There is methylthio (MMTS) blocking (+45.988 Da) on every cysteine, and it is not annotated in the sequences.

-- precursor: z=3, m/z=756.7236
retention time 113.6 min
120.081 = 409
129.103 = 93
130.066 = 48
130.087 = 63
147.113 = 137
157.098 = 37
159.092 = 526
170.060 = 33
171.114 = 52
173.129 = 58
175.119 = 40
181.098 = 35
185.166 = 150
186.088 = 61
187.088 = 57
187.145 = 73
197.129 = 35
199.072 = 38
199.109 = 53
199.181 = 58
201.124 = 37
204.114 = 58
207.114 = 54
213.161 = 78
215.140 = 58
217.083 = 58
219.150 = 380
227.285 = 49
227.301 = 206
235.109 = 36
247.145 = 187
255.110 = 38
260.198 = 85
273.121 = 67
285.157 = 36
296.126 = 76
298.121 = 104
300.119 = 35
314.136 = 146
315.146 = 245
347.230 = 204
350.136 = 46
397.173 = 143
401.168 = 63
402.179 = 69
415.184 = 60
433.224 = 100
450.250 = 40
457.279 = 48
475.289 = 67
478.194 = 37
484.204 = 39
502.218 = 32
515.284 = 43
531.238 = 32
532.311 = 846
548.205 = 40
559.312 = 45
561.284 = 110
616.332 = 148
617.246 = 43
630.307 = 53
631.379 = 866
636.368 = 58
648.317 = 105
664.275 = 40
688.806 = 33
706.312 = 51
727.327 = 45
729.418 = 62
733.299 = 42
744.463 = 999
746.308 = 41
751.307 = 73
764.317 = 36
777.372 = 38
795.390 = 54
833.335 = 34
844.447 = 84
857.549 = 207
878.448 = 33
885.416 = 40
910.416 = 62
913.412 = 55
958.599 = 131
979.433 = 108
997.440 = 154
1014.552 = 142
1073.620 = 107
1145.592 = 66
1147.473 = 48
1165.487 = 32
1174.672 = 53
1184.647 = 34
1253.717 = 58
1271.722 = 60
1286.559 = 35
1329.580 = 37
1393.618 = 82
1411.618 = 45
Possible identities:
#1 FVWQSFDSPTDTLLVGQSLK [99%]
Theoretical neutral mass: 2267.1474 Da
Mass error: +0.7 ppm
Share of listed intensity explained: 79%
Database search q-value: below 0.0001
Stretches of unproven order: F1-V2
Annotated peaks: y1 (147.113) | y2 (260.198) | y3 (347.230) | y4 (475.289) | y5 (532.311) | y6 (631.379) | y7 (744.463) | y8 (857.549) | y9 (958.599) | y10 (1073.620) | y11 (1174.672) | y12 (1271.722) | y12++ (636.368) | b2 (247.145) | b3 (433.224) | b4 (561.284) | b5 (648.317) | b6 (795.390) | b7 (910.416) | b8 (997.440) | b12 (1411.618) | y1-H2O (129.103) | y1-NH3 (130.087) | y4-H2O (457.279) | y5-NH3 (515.284) | y12-H2O (1253.717) | b5-H2O (630.307) | b6-H2O (777.372) | b8-H2O (979.433) | b12-H2O (1393.618) | a2 (219.150) | int VG (157.098) | int PT-CO (171.114) | int SL-CO (173.129) | int PT-H2O (181.098) | int LV-CO (185.166) | int GQ (186.088) | int TL-CO (187.145) | int TL-H2O (197.129) | int TD-H2O (199.072) | int PT (199.109) | int SL (201.124) | int SF-CO (207.114) | int LV (213.161) | int TL (215.140) | int TD (217.083) | int SF (235.109) | int GQS-H2O (255.110) | int GQS (273.121) | int VGQ (285.157) | int PTD-H2O (296.126) | int DSP (300.119) | int PTD (314.136) | int WQ (315.146) | int SFD (350.136) | int DSPT (401.168) | int WQS (402.179) | int PTDT (415.184) | int QSFD (478.194) | F immonium (120.081) | W immonium (159.092)

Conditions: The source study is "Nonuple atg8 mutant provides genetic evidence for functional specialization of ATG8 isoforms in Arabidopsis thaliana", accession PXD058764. The sample material stems from Arabidopsis thaliana. The sample: strain: Col-0; material: seedlings, 7-day-old; extract: streptavidin pull-down of biotinylated proteins, on-bead trypsin digest. Digest: trypsin. Spectra from Orbitrap Exploris 480, fragmentation method HCD.